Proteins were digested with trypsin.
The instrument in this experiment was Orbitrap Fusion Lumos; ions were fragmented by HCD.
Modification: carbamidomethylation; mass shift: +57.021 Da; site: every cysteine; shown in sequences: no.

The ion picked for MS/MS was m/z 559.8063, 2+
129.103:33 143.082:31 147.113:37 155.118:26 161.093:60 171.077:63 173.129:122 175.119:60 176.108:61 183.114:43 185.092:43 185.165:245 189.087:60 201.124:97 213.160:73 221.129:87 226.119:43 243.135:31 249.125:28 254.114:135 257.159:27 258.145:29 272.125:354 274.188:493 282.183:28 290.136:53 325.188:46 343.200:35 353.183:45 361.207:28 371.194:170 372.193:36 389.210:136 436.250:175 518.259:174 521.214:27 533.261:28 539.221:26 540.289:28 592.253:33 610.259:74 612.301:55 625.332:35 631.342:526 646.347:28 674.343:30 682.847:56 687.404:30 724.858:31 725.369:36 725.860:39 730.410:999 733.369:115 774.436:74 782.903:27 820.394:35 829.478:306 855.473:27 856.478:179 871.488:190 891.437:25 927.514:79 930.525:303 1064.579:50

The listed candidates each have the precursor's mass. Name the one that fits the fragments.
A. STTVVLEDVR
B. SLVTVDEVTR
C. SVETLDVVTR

A
Matching the b and y ions to the spectrum gives 8 for A, 2 for B and 1 for C.

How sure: 0.99
Ions assigned:
y1 +R: 175.12
y2 +V: 274.19
y4 +ED: 518.26
y5 +L: 631.34
y7 +VV: 829.48
y8 +T: 930.53
b2 +ST: 189.09
b3 +T: 290.14
y2-NH3: 257.16
y3-NH3: 372.19
b2-H2O: 171.08
b3-H2O: 272.13
b4-H2O: 371.19
a2: 161.09
int TV-CO: 173.13
int TV-H2O: 183.11
int VL-CO: 185.17
int TV: 201.12
int VL: 213.16
int LE: 243.14